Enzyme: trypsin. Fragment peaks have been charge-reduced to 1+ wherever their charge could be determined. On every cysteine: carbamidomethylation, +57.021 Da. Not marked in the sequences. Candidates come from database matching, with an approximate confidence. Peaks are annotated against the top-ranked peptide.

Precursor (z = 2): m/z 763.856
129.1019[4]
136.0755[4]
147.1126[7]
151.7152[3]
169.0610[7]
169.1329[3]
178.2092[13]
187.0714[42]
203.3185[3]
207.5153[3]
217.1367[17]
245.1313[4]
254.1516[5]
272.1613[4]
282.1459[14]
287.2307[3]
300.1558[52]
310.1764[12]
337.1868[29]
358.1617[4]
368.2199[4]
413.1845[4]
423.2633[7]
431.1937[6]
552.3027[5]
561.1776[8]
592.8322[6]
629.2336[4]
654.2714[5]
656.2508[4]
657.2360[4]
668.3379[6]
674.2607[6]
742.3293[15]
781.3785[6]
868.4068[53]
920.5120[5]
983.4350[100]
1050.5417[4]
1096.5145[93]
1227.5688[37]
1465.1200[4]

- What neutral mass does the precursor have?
  It comes to 1525.697 Da, via (m/z − 1.00728) × 2.

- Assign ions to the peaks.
  y1 +K (147.1126); y2 +Y (310.1764); y3 +L (423.2633); y4 +E (552.3027); y6 +ND (781.3785); y7 +S (868.4068); y8 +D (983.4350); y9 +L (1096.5145); y10 +M (1227.5688); b2 +EG (187.0714); b3 +L (300.1558); b4 +M (431.1937); y1-H2O (129.1019); b2-H2O (169.0610); b3-H2O (282.1459); b4-H2O (413.1845); a3 (272.1613); internal LM-CO (217.1367); internal LM (245.1313); internal DEL (358.1617); immonium Y (136.0755)

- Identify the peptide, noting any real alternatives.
  EGLMLDSNDELYK
P(correct): 99%

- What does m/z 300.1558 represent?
  Identity of m/z 300.1558: b3 - the first 3 residues (EGL), charge 1+.

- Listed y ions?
  y1, y2, y3, y4, y6, y7, y8, y9 and y10.